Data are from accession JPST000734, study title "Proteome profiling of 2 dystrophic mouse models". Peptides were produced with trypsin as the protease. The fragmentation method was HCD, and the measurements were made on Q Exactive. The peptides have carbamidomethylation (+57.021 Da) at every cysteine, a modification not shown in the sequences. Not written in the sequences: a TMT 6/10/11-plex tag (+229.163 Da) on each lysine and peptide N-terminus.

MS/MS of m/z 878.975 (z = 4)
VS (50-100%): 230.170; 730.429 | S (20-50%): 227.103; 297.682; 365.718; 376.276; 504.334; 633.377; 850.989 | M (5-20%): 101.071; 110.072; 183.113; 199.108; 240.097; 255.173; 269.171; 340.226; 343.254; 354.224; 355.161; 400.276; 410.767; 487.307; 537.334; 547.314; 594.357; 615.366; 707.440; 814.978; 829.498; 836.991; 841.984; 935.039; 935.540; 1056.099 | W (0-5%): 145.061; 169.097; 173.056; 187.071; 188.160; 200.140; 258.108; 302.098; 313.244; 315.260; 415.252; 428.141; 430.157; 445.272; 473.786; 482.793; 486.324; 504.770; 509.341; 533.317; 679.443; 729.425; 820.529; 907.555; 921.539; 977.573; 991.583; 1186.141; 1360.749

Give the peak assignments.
376.276 y1 +K, 504.334 y2 +Q, 633.377 y3 +E, 730.429 y4 +P, 365.718 y4++, 829.498 y5 +V, 415.252 y5++, 343.254 b1 +L, 400.276 b2 +G, 537.334 b3 +H, 269.171 b3++, 594.357 b4 +G, 297.682 b4++, 707.440 b5 +L, 354.224 b5++, 820.529 b6 +L, 410.767 b6++, 907.555 b7 +S, 482.793 b8++ +G, 547.314 b9++ +E, 850.989 b12++ +YSK, 935.039 b14++ +PA, 991.583 b15++ +L, 1056.099 b16++ +E, 486.324 y2-H2O, 487.307 y2-NH3, 615.366 y3-H2O, 445.272 b7-H2O++, 473.786 b8-H2O++, 841.984 b12-H2O++, 315.260 a1, 509.341 a3, 679.443 a5, 145.061 internal SG, 169.097 internal PA, 173.056 internal GD, 187.071 internal GE, 199.108 internal PE-CO, 227.103 internal PE, 240.097 internal EQ-H2O, 258.108 internal EQ, 302.098 internal DGE, 355.161 internal PEQ, 430.157 internal DGEQ, 101.071 Imm-Q, 110.072 Imm-H, 230.170 whole tag, 935.540 b14++ M+1

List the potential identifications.
1) LGHGLLSGEYSKPALESGDGEQVPEQK [near certain, 99%]

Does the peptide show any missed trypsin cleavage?
Count: 0.